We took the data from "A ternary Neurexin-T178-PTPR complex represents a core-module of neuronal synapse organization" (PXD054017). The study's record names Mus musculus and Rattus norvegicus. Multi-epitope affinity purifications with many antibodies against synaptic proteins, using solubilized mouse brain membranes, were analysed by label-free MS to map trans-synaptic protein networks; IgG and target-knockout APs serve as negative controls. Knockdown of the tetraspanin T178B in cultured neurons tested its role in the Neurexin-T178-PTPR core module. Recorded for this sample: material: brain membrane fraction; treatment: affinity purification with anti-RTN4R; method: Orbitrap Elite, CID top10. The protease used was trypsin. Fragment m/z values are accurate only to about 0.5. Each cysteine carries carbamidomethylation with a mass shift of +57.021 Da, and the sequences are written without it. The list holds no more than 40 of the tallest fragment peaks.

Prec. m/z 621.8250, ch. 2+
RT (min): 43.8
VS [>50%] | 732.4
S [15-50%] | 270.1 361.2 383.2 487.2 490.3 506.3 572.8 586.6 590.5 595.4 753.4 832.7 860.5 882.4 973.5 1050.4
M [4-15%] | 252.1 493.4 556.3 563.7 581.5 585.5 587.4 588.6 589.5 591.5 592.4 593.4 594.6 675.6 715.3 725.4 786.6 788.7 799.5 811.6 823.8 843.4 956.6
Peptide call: (+27.99)-LQLQNQESVR (confidence 80%)
Measured neutral mass: 1241.635 Da
Ions assigned: 361.2 is y3 +SVR | 490.3 is y4 +E | 732.4 is y6 +NQ | 860.5 is y7 +Q | 973.5 is y8 +L | 487.2 is y8++ | 270.1 is b2 +(+27.99)-LQ | 383.2 is b3 +L | 753.4 is b6 +QNQ | 882.4 is b7 +E | 715.3 is y6-NH3 | 843.4 is y7-NH3 | 252.1 is b2-H2O | 1050.4 is b9-H2O | 725.4 is a6